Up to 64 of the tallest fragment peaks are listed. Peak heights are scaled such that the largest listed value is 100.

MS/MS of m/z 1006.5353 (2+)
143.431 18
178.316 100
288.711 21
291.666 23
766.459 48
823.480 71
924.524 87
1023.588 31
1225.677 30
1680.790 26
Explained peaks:
y7 766.459
y8 +G 823.480
y9 +T 924.524
y10 +V 1023.588
y12 +TT 1225.677
Plausible peptides: {"VVQTETETTVTGPPVGQLR": 0.90}
Elemental formula: C86H146N24O31
Error: -1.3 ppm
Matched intensity: 59%
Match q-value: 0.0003

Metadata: Organisms in this study: Yarrowia lipolytica and Rhodotorula toruloides. Conditions of this sample: strain: IFO0880; material: cells; method: label-free data-dependent acquisition, Orbitrap Fusion Lumos. Digestion protease: trypsin. The fragmentation method was HCD.